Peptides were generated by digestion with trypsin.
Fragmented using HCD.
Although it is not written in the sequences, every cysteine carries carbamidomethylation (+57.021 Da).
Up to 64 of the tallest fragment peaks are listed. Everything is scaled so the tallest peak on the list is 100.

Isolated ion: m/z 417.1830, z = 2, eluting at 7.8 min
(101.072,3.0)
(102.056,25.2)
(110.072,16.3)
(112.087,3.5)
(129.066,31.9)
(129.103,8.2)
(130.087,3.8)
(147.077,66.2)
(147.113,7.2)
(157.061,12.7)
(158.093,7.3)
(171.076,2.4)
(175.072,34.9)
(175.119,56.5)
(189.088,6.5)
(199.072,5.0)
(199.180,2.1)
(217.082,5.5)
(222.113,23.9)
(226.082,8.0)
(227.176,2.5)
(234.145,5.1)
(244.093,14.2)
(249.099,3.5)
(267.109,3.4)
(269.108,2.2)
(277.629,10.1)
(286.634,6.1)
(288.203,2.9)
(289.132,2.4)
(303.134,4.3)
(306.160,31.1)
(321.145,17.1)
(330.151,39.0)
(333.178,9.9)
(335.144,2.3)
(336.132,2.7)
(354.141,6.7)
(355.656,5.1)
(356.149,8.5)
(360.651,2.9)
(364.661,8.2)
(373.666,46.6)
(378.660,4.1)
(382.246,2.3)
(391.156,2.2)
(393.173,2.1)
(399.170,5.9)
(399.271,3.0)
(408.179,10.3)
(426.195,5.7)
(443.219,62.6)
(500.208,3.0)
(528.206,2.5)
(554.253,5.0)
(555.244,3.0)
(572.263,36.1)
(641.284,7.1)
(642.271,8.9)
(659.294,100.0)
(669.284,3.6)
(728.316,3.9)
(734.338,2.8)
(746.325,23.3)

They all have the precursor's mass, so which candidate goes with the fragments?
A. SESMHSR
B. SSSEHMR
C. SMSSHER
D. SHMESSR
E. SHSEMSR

(B)

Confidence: 0.99
Interpreted peaks: 102.056 E immonium | 110.072 H immonium | 112.087 R-NH3 immonium | 147.077 a2 | 157.061 b2-H2O | 158.093 y1-NH3 | 175.072 b2 | 175.119 y1 | 189.088 internal-SE-CO | 199.072 internal-SE-H2O | 217.082 internal-SE | 244.093 b3-H2O | 249.099 internal-EH-H2O | 267.109 internal-EH | 269.108 internal-HM | 277.629 y4-H2O^2+ | 286.634 y4^2+ | 289.132 y2-NH3 | 306.160 y2 | 321.145 y5-H2O^2+ | 330.151 y5^2+ | 336.132 internal-SEH-H2O | 354.141 internal-SEH | 364.661 y6-H2O^2+ | 373.666 y6^2+ | 408.179 parent-H2O^2+ | 426.195 y3-NH3 | 443.219 y3 | 500.208 a5 | 528.206 b5 | 554.253 y4-H2O | 572.263 y4 | 641.284 y5-H2O | 642.271 y5-NH3 | 659.294 y5 | 728.316 y6-H2O | 746.325 y6